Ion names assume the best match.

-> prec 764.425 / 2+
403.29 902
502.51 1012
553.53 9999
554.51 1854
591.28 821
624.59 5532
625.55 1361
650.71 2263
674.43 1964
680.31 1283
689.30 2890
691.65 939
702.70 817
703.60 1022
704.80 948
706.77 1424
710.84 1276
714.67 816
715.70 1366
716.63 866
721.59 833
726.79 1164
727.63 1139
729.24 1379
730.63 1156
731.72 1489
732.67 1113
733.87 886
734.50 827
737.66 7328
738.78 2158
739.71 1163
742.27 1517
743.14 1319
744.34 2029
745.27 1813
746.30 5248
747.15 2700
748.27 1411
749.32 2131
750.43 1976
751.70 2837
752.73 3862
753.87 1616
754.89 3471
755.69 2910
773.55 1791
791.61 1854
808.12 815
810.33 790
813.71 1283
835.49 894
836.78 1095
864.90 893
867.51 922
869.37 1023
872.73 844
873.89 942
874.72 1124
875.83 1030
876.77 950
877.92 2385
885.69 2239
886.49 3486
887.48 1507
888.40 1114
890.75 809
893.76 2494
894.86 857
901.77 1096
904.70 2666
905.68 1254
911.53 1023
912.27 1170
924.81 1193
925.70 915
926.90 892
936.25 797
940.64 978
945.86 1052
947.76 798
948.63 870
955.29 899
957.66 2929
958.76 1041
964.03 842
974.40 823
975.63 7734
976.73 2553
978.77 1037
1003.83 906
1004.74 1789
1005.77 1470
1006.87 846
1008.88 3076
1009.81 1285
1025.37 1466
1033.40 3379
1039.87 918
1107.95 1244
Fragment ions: 553.53 y5 | 624.59 y6 | 737.66 y7 | 836.78 y8 | 893.76 y9 | 1008.88 y10 | 791.61 b7 | 904.70 b8 | 975.63 b9 | 403.29 b3-H2O | 674.43 b6-H2O | 773.55 b7-H2O | 886.49 b8-H2O | 957.66 b9-H2O | 947.76 a9 | 554.51 y5 isotope | 625.55 y6 isotope | 738.78 y7 isotope | 887.48 b8-H2O isotope | 894.86 y9 isotope | 905.68 b8 isotope | 958.76 b9-H2O isotope | 976.73 b9 isotope | 1009.81 y10 isotope
Rank 1: EQYVDGVIAPPLVK
Estimated confidence: very high, 99%
Chemical formula: C71H114N16O21 | Theoretical neutral mass: 1526.8344 Da | Intensity explained: 39% | Cleavages seen: 6 of 13 | Precursor neutral mass: 1526.835 Da | Residues the ladder does not order: E1-V4, P10-K14

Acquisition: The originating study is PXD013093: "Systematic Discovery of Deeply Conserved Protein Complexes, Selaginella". This one is from Selaginella moellendorffii. Experimental condition: run type: fraction series; material: green tissue; extract: native protein extract, size exclusion chromatography; fraction: SEC fraction 23. Cleaved with trypsin. Tandem mass spectra were obtained on Orbitrap Fusion Lumos. Fragment m/z values are accurate only to about 0.5.